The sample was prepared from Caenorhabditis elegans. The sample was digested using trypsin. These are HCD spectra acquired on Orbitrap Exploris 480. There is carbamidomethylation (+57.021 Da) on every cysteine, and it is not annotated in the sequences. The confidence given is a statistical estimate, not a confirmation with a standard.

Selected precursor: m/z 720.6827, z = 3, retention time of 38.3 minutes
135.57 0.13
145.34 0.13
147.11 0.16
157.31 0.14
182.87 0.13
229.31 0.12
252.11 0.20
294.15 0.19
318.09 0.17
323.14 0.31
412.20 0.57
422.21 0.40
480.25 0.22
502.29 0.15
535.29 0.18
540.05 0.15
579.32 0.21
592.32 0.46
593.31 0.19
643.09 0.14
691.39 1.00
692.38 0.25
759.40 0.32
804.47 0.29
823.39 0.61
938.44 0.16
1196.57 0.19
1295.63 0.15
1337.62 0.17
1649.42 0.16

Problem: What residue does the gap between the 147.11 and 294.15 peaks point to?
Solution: It works out to 147.04, which fits methionine (M) with oxidation (residue mass 147.04).

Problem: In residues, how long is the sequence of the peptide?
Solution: 20 residues long.

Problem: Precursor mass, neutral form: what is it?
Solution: 2159.026 Da. Working: subtract the proton mass 1.00728 from the m/z, then multiply by 3.

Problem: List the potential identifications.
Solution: NHAVIGVLSDDTDPM[+15.9949]VSVM[+15.9949]K (0.99)

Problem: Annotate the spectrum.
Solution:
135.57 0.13 ?
145.34 0.13 ?
147.11 0.16 y1
157.31 0.14 ?
182.87 0.13 ?
229.31 0.12 ?
252.11 0.20 b2
294.15 0.19 y2
318.09 0.17 int(SDD)
323.14 0.31 b3
412.20 0.57 y7²⁺
422.21 0.40 b4
480.25 0.22 y4
502.29 0.15 ?
535.29 0.18 b5
540.05 0.15 ?
579.32 0.21 y5
592.32 0.46 b6
593.31 0.19 ?
643.09 0.14 ?
691.39 1.00 b7
692.38 0.25 ?
759.40 0.32 y7-CH4SO
804.47 0.29 b8
823.39 0.61 y7
938.44 0.16 y8
1196.57 0.19 ?
1295.63 0.15 ?
1337.62 0.17 b13
1649.42 0.16 ?

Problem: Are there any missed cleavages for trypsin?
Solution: Zero missed sites.

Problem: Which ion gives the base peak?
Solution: For m/z 691.39, the assignment is b7: the first 7 residues (NHAVIGV), charge 1+.

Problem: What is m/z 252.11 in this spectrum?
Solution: m/z 252.11 is assigned as b2, that is, the first 2 residues (NH), charge 1+.

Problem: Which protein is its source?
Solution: Probable 26S proteasome regulatory subunit 4 (rpt-2, O16368), residues 159 to 178.